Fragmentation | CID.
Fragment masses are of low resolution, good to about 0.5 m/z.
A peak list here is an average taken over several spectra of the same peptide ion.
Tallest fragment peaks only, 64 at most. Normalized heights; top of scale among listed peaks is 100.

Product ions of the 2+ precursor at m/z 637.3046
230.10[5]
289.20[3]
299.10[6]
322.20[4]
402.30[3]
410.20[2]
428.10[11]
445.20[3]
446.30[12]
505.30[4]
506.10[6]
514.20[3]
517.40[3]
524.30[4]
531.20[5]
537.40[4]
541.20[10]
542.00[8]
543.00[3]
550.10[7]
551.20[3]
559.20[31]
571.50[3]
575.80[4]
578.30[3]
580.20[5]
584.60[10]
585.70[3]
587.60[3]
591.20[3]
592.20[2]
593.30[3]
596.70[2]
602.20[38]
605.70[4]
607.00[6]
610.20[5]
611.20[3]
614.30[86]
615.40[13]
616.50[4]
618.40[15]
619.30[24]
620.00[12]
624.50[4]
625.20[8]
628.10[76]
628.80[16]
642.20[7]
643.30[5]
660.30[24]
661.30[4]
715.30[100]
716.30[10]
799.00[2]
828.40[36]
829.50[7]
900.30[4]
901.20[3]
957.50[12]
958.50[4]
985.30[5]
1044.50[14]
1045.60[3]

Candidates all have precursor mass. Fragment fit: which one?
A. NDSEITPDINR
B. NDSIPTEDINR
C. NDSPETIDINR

Answer A: NDSEITPDINR. In terms of matched b and y ions, the counts are 14 for A, 9 for B and 9 for C.

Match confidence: secure
Explained peaks:
402.30: y3
614.30: y5
715.30: y6
828.40: y7
957.50: y8
1044.50: y9
230.10: b2
446.30: b4
559.20: b5
660.30: b6
299.10: b3-H2O
428.10: b4-H2O
541.20: b5-H2O
642.20: b6-H2O
531.20: a5
628.10: precursor-H2O^2+
615.40: y5 M+1
661.30: b6 M+1
716.30: y6 M+1
829.50: y7 M+1
958.50: y8 M+1
1045.60: y9 M+1